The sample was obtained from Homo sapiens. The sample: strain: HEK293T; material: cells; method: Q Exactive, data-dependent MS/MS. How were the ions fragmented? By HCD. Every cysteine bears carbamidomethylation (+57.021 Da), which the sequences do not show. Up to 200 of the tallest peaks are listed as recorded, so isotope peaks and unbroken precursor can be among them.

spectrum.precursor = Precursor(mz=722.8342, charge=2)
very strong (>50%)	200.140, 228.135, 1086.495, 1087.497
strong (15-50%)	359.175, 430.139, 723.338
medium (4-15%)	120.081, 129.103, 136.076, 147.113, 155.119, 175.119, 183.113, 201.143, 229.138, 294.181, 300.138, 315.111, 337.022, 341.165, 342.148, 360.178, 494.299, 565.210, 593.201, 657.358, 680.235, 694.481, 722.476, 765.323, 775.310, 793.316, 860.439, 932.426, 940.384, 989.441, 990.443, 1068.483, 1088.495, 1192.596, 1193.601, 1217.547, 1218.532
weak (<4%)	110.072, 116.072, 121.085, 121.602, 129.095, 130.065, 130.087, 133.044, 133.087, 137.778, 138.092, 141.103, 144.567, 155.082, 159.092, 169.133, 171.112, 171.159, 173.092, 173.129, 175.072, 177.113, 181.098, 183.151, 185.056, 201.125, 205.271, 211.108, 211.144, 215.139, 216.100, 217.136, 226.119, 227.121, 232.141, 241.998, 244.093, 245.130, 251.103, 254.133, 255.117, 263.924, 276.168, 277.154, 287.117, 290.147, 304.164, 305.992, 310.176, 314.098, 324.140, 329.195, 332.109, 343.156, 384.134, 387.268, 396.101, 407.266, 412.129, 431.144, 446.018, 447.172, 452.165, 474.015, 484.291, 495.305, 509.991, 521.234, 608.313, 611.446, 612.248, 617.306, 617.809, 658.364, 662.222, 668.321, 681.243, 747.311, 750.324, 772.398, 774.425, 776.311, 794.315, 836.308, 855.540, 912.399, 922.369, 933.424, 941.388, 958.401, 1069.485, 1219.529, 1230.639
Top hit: NLMPGCDYSLFK, 0.99
Modified residues: only the fixed ones
Formula: C64H97N15O19S2
Error: +0.8 ppm
Explained intensity: 72%
Bond coverage: 9 of 11
Source protein: Eukaryotic translation initiation factor 4E (EIF4E, P06730)
Species: Homo sapiens
Order taken from the database: N1-L2, C6-D7
Labelled peaks:
147.11 → y(1) +K
294.18 → y(2) +F
407.27 → y(3) +L
494.30 → y(4) +S
657.36 → y(5) +Y
932.43 → y(7) +CD
989.44 → y(8) +G
1086.50 → y(9) +P
1217.55 → y(10) +M
228.14 → b(2) +NL
359.18 → b(3) +M
129.10 → y(1)-H2O
130.09 → y(1)-NH3
277.15 → y(2)-NH3
1068.48 → y(9)-H2O
211.11 → b(2)-NH3
341.17 → b(3)-H2O
342.15 → b(3)-NH3
200.14 → a(2)
155.08 → int PG
173.13 → int SL-CO
183.11 → int SL-H2O
201.13 → int SL
217.14 → int LM-CO
245.13 → int LM
251.10 → int YS
315.11 → int PGC
430.14 → int PGCD
593.20 → int PGCDY
680.24 → int PGCDYS
120.08 → immonium F
133.04 → immonium C(cam)
136.08 → immonium Y
121.09 → immonium F isotope
201.14 → a(2) isotope
229.14 → b(2) isotope
360.18 → b(3) isotope
431.14 → int PGCD isotope
495.31 → y(4) isotope
658.36 → y(5) isotope
681.24 → int PGCDYS isotope
933.42 → y(7) isotope
990.44 → y(8) isotope
1069.49 → y(9)-H2O isotope
1087.50 → y(9) isotope
1088.50 → y(9) 2nd isotope